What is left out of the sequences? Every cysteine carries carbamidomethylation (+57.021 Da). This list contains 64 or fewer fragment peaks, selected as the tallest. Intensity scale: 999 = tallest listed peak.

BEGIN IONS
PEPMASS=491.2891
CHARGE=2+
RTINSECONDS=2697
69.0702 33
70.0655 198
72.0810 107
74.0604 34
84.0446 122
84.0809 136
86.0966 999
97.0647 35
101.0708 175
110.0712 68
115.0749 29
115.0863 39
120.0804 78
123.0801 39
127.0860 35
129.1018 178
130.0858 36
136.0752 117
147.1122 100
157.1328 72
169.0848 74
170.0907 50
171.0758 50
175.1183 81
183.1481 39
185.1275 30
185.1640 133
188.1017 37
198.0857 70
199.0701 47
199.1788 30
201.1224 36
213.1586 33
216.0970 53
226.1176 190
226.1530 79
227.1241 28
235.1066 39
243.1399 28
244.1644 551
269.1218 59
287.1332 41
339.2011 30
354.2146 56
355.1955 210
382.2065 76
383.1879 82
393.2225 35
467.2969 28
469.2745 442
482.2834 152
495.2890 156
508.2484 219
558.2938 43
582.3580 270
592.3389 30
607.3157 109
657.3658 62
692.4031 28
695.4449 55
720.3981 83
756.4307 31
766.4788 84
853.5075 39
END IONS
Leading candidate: QSAILPQPK, probability 99%
Modifications: none | Chemical formula: C44H76N12O13 | Monoisotopic mass: 980.5655 Da | Precursor mass error: -1.9 ppm | Intensity explained: 73% | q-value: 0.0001 | Neutral mass: 980.564 Da
Explained peaks: 70.0655 imm(P), 84.0446 imm(Q-NH3), 84.0809 imm(K-NH3), 86.0966 imm(L/I), 101.0708 a1, 129.1018 y1-H2O, 130.0858 y1-NH3, 147.1122 y1, 157.1328 AI-CO internal, 185.1275 AI internal, 188.1017 a2, 198.0857 b2-H2O, 199.0701 b2-NH3, 216.0970 b2, 226.1176 PQ internal, 226.1530 y2-H2O, 244.1644 y2, 269.1218 b3-H2O, 287.1332 b3, 339.2011 LPQ internal, 354.2146 y3-H2O, 355.1955 y3-NH3, 382.2065 b4-H2O, 383.1879 b4-NH3, 469.2745 y4, 482.2834 parent-H2O²⁺, 495.2890 b5-H2O, 582.3580 y5, 592.3389 b6-H2O, 695.4449 y6, 720.3981 b7-H2O, 766.4788 y7, 853.5075 y8

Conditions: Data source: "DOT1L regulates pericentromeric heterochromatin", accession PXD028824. The sample material stems from Mus musculus. HA-DOT1L co-immunoprecipitation from mouse ESCs, eluate run on 1D SDS-PAGE, gel band in-gel trypsin digested; nanoACQUITY UPLC C18 nanoLC coupled to Q Exactive Plus, HCD data-dependent MS/MS. Conditions of this sample: material: embryonic stem cells. The proteins underwent trypsin digestion. For these measurements the instrument was Q Exactive Plus.